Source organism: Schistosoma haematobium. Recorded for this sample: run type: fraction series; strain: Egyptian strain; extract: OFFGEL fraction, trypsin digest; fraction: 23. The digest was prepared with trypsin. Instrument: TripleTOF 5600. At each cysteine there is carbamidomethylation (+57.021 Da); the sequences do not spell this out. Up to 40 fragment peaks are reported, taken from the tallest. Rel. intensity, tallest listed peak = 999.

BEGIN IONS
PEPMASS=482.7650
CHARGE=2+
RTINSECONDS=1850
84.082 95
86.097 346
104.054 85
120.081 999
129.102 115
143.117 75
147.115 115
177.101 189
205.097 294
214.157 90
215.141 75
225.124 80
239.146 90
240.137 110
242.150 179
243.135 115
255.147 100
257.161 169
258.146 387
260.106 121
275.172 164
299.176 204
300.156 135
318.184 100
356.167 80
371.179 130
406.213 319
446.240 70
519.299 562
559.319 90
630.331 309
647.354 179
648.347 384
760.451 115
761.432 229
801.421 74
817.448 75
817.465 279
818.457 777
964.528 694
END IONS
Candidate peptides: {"FGIQLMQK": "firm"}
Modified residues: none | Molecular formula: C44H73N11O11S | Precursor error: -5.9 ppm | Backbone bonds with an ion: 7 of 7
Peak annotations:
- immonium K-NH3, 84.082
- immonium L/I, 86.097
- immonium M, 104.054
- immonium F, 120.081
- y1-H2O+, 129.102
- y1+, 147.115
- a2+, 177.101
- b2+, 205.097
- int. IQ-CO, 214.157
- int. IQ, 242.150
- y2-H2O+, 257.161
- y2-NH3+, 258.146
- int. MQ, 260.106
- y2+, 275.172
- b3+, 318.184
- y3+, 406.213
- b4+, 446.240
- y4+, 519.299
- b5+, 559.319
- y5-NH3+, 630.331
- y5+, 647.354
- y6+, 760.451
- y7+, 817.465
- p+, 964.528